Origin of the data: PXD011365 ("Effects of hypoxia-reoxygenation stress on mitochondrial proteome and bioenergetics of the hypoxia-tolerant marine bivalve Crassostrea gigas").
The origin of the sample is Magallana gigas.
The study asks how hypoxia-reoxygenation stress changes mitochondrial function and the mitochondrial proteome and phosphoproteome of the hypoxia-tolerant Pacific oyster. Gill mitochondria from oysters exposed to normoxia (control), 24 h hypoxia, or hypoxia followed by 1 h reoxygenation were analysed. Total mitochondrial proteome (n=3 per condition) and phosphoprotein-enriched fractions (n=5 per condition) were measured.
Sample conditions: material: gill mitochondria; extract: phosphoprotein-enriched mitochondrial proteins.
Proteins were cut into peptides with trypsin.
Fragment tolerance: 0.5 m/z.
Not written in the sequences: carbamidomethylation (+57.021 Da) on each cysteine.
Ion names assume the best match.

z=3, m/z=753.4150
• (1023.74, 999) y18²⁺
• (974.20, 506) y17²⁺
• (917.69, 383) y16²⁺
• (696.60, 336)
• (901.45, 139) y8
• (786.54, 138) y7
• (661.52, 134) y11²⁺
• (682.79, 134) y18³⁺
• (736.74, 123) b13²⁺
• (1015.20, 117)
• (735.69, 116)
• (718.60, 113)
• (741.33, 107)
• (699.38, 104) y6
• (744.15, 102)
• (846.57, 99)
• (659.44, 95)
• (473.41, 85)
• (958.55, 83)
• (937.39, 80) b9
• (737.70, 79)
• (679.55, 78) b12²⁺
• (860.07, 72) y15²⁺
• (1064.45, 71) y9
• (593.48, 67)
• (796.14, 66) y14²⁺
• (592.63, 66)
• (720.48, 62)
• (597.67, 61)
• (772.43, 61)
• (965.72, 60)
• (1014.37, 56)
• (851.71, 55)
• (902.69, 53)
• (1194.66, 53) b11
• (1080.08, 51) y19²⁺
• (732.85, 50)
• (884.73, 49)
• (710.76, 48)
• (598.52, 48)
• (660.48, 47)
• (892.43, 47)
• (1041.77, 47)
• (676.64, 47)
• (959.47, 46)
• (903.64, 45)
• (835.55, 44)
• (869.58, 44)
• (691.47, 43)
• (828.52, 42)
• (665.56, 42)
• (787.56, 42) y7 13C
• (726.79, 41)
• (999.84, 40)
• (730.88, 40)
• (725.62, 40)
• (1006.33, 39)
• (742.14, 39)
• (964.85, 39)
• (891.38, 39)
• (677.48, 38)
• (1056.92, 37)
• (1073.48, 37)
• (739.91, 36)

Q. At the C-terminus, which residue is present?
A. Lysine (K)

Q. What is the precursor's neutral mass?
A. Result 2257.223 Da; calc: (m/z − 1.00728) × 3.

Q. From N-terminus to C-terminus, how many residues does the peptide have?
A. 20 amino acid residues.

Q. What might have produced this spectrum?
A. VLVLDQGLVKEYDSPDNLLK (confidence 99%)

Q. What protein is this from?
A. ABC-type glutathione-S-conjugate transporter (A0A8W8KS48), residues 1531 to 1550; it is shared, with other genes numbering 1.

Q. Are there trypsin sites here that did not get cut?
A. 1, C-terminal to K10.

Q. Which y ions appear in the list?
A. y6, y7, y8, y9, y11, y14, y15, y16, y17, y18 and y19.

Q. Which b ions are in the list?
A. b9, b11, b12 and b13.